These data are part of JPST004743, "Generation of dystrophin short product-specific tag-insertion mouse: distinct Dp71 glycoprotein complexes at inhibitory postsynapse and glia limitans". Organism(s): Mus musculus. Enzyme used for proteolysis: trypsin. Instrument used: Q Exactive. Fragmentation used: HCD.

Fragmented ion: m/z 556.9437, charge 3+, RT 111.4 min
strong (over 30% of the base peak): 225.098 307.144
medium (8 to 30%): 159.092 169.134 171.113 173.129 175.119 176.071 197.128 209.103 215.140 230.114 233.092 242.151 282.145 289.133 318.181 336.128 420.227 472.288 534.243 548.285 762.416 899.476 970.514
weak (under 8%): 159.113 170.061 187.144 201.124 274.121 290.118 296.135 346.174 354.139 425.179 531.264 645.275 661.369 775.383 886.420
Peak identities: 307.144 -> y2 +C[Carbamidomethyl]K, 420.227 -> y3 +I, 548.285 -> y4 +Q, 661.369 -> y5 +I, 762.416 -> y6 +T, 899.476 -> y7 +H, 970.514 -> y8 +A, 176.071 -> b1 +[Formyl]-F, 233.092 -> b2 +G, 346.174 -> b3 +L, 289.133 -> y2-H2O, 290.118 -> y2-NH3, 531.264 -> y4-NH3, 318.181 -> a3, 171.113 -> internal GL, 187.144 -> internal TI-CO, 197.128 -> internal TI-H2O, 209.103 -> internal HA, 215.140 -> internal TI, 225.098 -> internal SH, 242.151 -> internal IQ, 274.121 -> internal IC[Carbamidomethyl], 296.135 -> internal SHA, 336.128 -> internal ESH-H2O, 354.139 -> internal ESH, 425.179 -> internal ESHA
Putative peptide: [Formyl]-FGLESHAHTIQIC[Carbamidomethyl]K [probable]
Modified residues: formylation on the N-terminus and carbamidomethylation on C13
Molecular formula: C73H113N21O22S
Theoretical neutral mass: 1667.8090 Da
Mass error: +0.2 ppm
Matched intensity: 72%
Bond coverage: 10 of 13
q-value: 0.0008
Protein: ATP-binding cassette sub-family F member 1 (Abcf1, Q6P542)
Species: Mus musculus
Neutral mass: 1667.809 Da
Residues the ladder does not order: E4-H6, C13-K14